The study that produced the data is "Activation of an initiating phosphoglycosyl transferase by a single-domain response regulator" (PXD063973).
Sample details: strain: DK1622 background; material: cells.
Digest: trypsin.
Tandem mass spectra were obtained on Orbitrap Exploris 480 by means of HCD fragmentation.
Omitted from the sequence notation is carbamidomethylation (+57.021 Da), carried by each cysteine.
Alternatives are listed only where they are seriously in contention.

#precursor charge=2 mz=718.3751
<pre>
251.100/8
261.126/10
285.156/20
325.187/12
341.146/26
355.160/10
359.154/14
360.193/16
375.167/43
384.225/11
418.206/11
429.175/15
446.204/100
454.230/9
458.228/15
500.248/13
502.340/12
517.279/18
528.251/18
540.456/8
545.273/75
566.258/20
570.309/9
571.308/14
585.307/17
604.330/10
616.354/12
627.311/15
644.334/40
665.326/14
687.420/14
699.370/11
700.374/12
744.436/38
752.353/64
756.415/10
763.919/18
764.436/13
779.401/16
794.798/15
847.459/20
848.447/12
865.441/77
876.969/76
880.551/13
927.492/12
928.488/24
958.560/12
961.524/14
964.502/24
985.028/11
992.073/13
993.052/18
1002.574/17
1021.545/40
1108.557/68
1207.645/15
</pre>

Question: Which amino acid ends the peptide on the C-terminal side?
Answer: It is glutamate (E).

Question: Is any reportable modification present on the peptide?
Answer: Nope.

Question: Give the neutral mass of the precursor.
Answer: The calculation (m/z − 1.00728) × 2 returns 1434.736 Da.

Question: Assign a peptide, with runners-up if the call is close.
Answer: LDVSGVLSVFRDE (confidence 99%)

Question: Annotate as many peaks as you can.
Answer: y7 865.441; y10 1108.557; y6 752.353; y9 1021.545; y8 964.502; y4 566.258; y11 1207.645; internal-DVSG 359.154; y5 665.326; b6 571.308; y11(2+) 604.330; b5-H2O 454.230